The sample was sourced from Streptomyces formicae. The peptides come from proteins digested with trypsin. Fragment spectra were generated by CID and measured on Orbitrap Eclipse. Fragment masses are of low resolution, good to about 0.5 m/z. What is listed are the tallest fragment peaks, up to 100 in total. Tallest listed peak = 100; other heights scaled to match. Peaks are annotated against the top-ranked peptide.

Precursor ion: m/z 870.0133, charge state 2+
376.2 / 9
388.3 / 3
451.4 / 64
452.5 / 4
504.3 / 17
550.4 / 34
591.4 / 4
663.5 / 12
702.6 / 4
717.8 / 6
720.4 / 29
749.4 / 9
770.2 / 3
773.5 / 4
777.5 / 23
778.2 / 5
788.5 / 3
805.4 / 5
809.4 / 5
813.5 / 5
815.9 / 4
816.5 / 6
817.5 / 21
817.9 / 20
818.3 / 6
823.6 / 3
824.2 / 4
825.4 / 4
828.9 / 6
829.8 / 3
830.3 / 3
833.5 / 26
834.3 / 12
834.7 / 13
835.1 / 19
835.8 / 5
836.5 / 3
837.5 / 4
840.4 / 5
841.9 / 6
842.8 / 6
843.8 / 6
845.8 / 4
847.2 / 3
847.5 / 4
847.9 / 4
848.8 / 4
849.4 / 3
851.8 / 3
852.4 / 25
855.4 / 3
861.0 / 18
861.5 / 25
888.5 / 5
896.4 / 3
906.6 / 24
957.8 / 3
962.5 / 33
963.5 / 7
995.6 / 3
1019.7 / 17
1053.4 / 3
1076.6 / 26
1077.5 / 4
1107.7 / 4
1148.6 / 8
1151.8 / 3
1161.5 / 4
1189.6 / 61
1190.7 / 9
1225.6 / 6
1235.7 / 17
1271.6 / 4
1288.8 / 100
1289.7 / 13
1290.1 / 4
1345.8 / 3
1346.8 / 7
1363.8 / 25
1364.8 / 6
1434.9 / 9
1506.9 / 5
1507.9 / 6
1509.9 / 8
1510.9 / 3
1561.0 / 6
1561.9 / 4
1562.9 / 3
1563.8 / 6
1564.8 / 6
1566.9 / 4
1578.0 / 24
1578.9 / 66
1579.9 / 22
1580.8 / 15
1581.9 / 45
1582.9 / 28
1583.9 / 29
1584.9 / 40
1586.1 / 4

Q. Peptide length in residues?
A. Number of residues: 10.

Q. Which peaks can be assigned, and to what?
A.
451.4	y1 +K(tmtpro)
550.4	y2 +V
663.5	y3 +L
777.5	y4 +N
906.6	y5 +E
1019.7	y6 +I
1235.7	y8 +SE
1363.8	y9 +Q
376.2	b1 +(tmtpro)-A
504.3	b2 +Q
591.4	b3 +S
720.4	b4 +E
833.5	b5 +I
962.5	b6 +E
1076.6	b7 +N
1189.6	b8 +L
1288.8	b9 +V
888.5	y5-H2O
1345.8	y9-H2O
1346.8	y9-NH3
816.5	b5-NH3
1271.6	b9-NH3
861.0	prec-H2O++
452.5	y1 isotope
834.3	b5 isotope
963.5	b6 isotope
1077.5	b7 isotope
1190.7	b8 isotope
1289.7	b9 isotope
1364.8	y9 isotope

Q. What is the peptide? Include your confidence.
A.
  (tmtpro)-AQSEIENLVK(tmtpro)	0.99

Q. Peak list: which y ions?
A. y1, y2, y3, y4, y5, y6, y8 and y9.

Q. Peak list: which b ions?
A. b1, b2, b3, b4, b5, b6, b7, b8 and b9.

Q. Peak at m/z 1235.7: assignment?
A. Ion: y8. m/z: 1235.7. Corresponds to the last 8 residues (SEIENLVK), charge 1+.